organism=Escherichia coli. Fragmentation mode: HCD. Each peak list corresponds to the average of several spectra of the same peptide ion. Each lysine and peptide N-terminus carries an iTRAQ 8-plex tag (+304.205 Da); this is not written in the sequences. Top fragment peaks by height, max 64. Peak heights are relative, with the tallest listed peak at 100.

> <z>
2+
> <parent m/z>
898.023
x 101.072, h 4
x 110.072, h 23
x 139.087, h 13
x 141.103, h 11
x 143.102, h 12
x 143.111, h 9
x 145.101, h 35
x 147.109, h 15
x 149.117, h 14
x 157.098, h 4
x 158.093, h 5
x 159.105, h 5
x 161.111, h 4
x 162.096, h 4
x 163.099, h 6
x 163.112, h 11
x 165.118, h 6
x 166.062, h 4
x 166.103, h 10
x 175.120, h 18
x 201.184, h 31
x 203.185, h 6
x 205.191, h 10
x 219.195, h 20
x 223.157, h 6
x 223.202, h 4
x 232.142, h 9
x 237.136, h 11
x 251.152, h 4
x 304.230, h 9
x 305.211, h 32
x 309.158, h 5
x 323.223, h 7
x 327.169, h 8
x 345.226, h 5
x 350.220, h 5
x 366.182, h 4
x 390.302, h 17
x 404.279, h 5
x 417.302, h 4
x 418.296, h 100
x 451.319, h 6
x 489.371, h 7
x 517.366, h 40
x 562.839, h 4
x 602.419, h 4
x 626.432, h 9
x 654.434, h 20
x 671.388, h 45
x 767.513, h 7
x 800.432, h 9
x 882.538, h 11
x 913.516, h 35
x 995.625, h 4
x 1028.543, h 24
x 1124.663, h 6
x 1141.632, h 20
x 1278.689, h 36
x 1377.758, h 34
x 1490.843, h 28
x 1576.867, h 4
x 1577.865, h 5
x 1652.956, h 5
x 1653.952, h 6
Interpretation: IVHIDIEPTQIGR (confidence 99%)
Residues the ladder does not order: P8-Q10
Matched peaks:
  418.296 b1
  671.388 y6
  517.366 b2
  1278.689 y11
  913.516 y8
  1377.758 y12
  305.211 whole tag
  1028.543 y9
  110.072 imm H
  1141.632 y10
  654.434 b3
  175.120 y1
  390.302 a1
  237.136 internal VH
  882.538 b5
  800.432 y7
  232.142 y2
  626.432 a3
  327.169 internal PTQ
  489.371 a2
  767.513 b4
  1124.663 b7
  223.157 internal HI-CO
  350.220 internal VHI
  345.226 y3
  309.158 internal PTQ-H2O
  158.093 y1-NH3
  562.839 b7++
  251.152 internal HI
  366.182 internal HID
  101.072 imm Q
  995.625 b6